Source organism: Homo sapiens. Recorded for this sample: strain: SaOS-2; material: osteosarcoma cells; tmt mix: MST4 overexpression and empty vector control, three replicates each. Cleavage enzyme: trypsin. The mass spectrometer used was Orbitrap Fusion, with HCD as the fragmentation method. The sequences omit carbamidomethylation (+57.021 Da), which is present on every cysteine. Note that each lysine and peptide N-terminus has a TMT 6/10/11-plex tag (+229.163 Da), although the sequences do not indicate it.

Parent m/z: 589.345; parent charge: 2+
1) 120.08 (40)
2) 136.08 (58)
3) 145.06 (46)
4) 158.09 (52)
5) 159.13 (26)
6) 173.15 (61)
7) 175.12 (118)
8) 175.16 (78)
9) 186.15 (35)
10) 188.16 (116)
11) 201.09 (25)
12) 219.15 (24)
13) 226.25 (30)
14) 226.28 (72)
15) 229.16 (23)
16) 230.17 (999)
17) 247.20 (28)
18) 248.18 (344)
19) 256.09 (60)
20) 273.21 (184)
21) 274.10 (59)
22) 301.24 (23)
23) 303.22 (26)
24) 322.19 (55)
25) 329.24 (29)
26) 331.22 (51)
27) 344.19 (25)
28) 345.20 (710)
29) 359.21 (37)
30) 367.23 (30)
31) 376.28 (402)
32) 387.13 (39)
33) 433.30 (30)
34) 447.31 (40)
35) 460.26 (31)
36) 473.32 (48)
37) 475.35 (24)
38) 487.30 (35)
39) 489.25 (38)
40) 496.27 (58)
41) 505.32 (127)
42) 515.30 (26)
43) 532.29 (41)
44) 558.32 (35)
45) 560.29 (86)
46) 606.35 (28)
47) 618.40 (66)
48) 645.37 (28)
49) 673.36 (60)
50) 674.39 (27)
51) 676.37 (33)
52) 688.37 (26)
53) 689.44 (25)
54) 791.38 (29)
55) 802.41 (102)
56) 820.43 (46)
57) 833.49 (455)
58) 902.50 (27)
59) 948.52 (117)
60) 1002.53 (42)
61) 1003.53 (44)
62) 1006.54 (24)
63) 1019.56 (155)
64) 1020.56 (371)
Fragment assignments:
y1 +K	376.28
y2 +E	505.32
y3 +L	618.40
y4 +A	689.44
y6 +SG	833.49
b1 +N[+0.9840]	345.20
b3 +SG	489.25
b4 +A	560.29
b5 +L	673.36
b6 +E	802.41
y2-H2O	487.30
a4	532.29
whole tag	230.17
Proposed peptide: N[+0.9840]SGALEK (prob. 98%)
Calculated mass: 1176.6756 Da | Explained intensity: 51% | Bonds covered: 5 of 6 | Taxon: Homo sapiens | Precursor neutral mass: 1176.675 Da | Stretches of unproven order: S2-G3